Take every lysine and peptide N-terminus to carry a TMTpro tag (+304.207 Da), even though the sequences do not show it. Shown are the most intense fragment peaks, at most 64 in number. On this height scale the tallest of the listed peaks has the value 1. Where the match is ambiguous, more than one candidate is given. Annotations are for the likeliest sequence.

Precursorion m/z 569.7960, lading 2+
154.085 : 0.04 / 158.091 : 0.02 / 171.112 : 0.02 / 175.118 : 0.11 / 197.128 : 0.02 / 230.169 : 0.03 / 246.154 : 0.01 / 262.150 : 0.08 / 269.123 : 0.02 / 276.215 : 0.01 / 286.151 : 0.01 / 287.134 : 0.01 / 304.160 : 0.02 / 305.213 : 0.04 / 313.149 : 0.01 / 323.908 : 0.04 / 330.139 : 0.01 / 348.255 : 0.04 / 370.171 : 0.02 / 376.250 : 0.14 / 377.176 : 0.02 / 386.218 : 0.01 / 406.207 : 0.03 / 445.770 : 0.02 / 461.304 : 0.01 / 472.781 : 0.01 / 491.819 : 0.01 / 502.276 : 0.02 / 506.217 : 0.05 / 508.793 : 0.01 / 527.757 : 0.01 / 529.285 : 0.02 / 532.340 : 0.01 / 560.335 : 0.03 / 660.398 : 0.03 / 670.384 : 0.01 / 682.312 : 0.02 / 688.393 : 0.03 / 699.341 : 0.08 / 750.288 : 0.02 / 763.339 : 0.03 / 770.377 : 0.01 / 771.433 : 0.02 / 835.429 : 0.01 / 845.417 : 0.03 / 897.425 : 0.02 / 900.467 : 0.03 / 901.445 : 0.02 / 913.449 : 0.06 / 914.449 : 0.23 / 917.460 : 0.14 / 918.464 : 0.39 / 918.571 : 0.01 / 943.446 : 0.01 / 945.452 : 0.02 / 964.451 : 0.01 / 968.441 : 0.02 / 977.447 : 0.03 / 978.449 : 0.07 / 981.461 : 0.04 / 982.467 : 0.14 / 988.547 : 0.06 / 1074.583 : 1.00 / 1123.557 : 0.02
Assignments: y_1 +R 175.12, y_2 +E 304.16, y_6 763.34, b_1 +A 376.25, b_3 +PS 560.34, b_4 +Q 688.39, b_5 +M[+15.9949] 835.43, y_1-17 158.09, y_2-18 286.15, y_2-17 287.13, y_6-64 699.34, b_4-18 670.38, b_5-64 771.43, b_6-64 900.47, a_1 348.26, a_3 532.34, a_4 660.40, intact tag 305.21
Rank 1: APSQM[+15.9949]ER (confidence 90%)
Elemental formula: C40[13C]7H80N12[15N]2O16S; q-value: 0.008; Protein match: Protein S100-A9 (S100a9, P31725); Organism: Mus musculus; Measured neutral mass: 1137.577 Da; Stretches of unproven order: P2-S3

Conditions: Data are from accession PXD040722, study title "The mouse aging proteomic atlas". This one is from Mus musculus. Protease: trypsin. Note that the instrument was Orbitrap Fusion Lumos.